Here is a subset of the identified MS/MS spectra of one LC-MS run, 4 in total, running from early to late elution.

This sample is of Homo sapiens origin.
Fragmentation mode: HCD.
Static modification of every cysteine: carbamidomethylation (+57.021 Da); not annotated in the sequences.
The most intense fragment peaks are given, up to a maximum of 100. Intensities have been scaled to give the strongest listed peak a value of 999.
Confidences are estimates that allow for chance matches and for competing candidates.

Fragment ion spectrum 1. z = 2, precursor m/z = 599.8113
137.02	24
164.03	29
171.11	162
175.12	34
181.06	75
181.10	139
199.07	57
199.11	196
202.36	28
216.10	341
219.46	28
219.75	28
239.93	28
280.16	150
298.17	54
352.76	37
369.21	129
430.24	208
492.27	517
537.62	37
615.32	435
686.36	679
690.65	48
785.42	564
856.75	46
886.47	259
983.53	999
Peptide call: SQPTVAGQPSAR (99%)
Peak labels: {"int. VA": 171.11, "y1": 175.12, "int. PT-H2O": 181.10, "b2-NH3": 199.07, "int. PT": 199.11, "b2": 216.10, "int. PTV-H2O": 280.16, "int. PTV": 298.17, "int. PTVA": 369.21, "y4": 430.24, "y10²⁺": 492.27, "y6": 615.32, "y7": 686.36, "y8": 785.42, "y9": 886.47, "y10": 983.53}

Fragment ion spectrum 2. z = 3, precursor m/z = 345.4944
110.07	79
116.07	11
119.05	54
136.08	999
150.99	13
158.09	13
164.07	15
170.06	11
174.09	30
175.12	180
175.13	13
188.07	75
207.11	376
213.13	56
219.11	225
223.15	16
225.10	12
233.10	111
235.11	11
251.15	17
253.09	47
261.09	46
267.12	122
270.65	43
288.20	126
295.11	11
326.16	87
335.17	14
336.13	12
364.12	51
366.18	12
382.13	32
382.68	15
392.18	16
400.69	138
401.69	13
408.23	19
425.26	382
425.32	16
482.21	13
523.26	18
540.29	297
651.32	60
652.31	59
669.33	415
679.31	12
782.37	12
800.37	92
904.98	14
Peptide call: AYMEDHLR (99%)
Peak labels: {"immonium H": 110.07, "immonium Y": 136.08, "y1-NH3": 158.09, "y1": 175.12, "a2": 207.11, "y3²⁺": 213.13, "int. HL-CO": 223.15, "int. DH-CO": 225.10, "int. ME-CO": 233.10, "b2": 235.11, "int. HL": 251.15, "int. DH": 253.09, "int. ME": 261.09, "int. YM-CO": 267.12, "y4²⁺": 270.65, "y2": 288.20, "int. YM": 295.11, "y5-H2O²⁺": 326.16, "y5²⁺": 335.17, "int. EDH-H2O": 364.12, "int. DHL": 366.18, "int. EDH": 382.13, "y6-NH3²⁺": 392.18, "y6²⁺": 400.69, "y3-NH3": 408.23, "y3": 425.26, "y4-NH3": 523.26, "y4": 540.29, "y5-H2O": 651.32, "y5": 669.33, "y6": 800.37}

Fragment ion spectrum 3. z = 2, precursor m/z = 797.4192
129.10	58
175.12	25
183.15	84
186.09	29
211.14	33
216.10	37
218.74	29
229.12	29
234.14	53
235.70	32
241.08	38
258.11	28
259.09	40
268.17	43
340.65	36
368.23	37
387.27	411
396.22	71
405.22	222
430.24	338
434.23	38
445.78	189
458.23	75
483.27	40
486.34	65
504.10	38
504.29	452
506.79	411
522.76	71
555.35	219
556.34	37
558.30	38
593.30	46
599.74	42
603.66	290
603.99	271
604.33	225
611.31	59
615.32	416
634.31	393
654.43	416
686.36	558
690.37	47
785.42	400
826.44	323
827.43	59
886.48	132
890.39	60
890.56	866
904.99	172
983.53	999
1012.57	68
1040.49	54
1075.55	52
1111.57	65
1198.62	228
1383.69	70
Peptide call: PLGQSQPTVAGQPSAR (99%)
Peak labels: {"y1": 175.12, "a2": 183.15, "b2": 211.14, "b3": 268.17, "a4": 368.23, "b4": 396.22, "y4": 430.24, "y10-H2O²⁺": 483.27, "y5": 558.30, "b6-H2O": 593.30, "b6": 611.31, "y6": 615.32, "y7": 686.36, "y8": 785.42, "y9": 886.48, "y10": 983.53, "y11": 1111.57, "y12": 1198.62, "y14": 1383.69}

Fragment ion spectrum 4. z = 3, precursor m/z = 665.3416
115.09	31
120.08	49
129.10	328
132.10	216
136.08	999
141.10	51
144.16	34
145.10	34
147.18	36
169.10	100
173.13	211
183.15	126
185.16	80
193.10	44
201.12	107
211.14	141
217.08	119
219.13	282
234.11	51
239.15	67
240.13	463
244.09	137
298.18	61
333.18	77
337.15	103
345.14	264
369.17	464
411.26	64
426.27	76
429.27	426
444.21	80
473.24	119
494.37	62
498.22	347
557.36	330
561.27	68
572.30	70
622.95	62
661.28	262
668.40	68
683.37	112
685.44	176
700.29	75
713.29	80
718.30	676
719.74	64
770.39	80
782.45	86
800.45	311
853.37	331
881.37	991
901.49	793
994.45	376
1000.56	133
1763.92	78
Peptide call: PAAEEYGYIVTDQKPLSL (99%)
Peak labels: {"y1": 132.10, "immonium Y": 136.08, "a2": 141.10, "b2": 169.10, "int. PL-CO": 183.15, "y2-H2O": 201.12, "int. PL": 211.14, "int. TD": 217.08, "y2": 219.13, "b3": 240.13, "int. DQ": 244.09, "int. PLS": 298.18, "int. TDQ": 345.14, "b4": 369.17, "y4-H2O": 411.26, "int. KPLS": 426.27, "y4": 429.27, "int. VTDQ": 444.21, "int. TDQK": 473.24, "b5": 498.22, "y5": 557.36, "b6": 661.28, "y6-NH3": 668.40, "b7-H2O": 700.29, "b7": 718.30, "y7": 800.45, "a8": 853.37, "b8": 881.37, "y8": 901.49, "b9": 994.45, "y9": 1000.56}